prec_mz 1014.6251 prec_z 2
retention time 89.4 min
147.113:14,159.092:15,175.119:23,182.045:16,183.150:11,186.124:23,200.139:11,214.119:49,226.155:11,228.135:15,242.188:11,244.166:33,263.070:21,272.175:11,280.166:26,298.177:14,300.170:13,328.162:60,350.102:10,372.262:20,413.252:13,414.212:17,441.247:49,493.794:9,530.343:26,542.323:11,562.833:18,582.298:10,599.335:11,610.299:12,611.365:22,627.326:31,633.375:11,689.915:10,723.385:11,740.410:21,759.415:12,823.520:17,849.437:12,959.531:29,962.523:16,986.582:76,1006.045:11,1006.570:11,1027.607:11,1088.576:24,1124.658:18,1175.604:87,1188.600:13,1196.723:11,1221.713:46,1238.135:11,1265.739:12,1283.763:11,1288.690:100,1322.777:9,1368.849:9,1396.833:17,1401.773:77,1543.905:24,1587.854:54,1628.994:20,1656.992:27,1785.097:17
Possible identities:
1. RLQIAQLYPISIFIKPK (very strong, 99%)
Modified residues: none; Formula: C98H162N24O22; Share of listed intensity explained: 31%; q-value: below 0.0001; From protein: Disks large homolog 1 (DLG1, Q12959); Precursor neutral mass: 2027.236 Da
Fragment ions:
147.113:14 [y1+],159.092:15 [n/a],175.119:23 [n/a],182.045:16 [n/a],183.150:11 [n/a],186.124:23 [n/a],200.139:11 [n/a],214.119:49 [n/a],226.155:11 [y2-H2O+],228.135:15 [n/a],242.188:11 [n/a],244.166:33 [y2+],263.070:21 [n/a],272.175:11 [n/a],280.166:26 [internal-PIS-H2O],298.177:14 [internal-PIS],300.170:13 [n/a],328.162:60 [n/a],350.102:10 [n/a],372.262:20 [y3+],413.252:13 [n/a],414.212:17 [n/a],441.247:49 [internal-QIAQ],493.794:9 [b8++],530.343:26 [n/a],542.323:11 [b9++],562.833:18 [n/a],582.298:10 [n/a],599.335:11 [n/a],610.299:12 [n/a],611.365:22 [n/a],627.326:31 [n/a],633.375:11 [b11-H2O++],689.915:10 [b12-H2O++],723.385:11 [n/a],740.410:21 [n/a],759.415:12 [n/a],823.520:17 [b7+],849.437:12 [n/a],959.531:29 [n/a],962.523:16 [n/a],986.582:76 [b8+],1006.045:11 [n/a],1006.570:11 [n/a],1027.607:11 [n/a],1088.576:24 [n/a],1124.658:18 [n/a],1175.604:87 [n/a],1188.600:13 [n/a],1196.723:11 [b10+],1221.713:46 [n/a],1238.135:11 [n/a],1265.739:12 [b11-H2O+],1283.763:11 [b11+],1288.690:100 [n/a],1322.777:9 [n/a],1368.849:9 [a12+],1396.833:17 [b12+],1401.773:77 [n/a],1543.905:24 [b13+],1587.854:54 [n/a],1628.994:20 [a14+],1656.992:27 [b14+],1785.097:17 [b15+]

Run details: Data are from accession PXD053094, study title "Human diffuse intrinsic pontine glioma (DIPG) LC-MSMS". Source species: Homo sapiens. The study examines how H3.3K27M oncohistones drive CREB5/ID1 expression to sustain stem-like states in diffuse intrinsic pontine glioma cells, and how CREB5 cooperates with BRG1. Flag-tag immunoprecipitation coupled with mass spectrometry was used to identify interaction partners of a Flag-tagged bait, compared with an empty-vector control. Protein digestion was performed with trypsin. How were the spectra acquired? On Q Exactive HF, using HCD.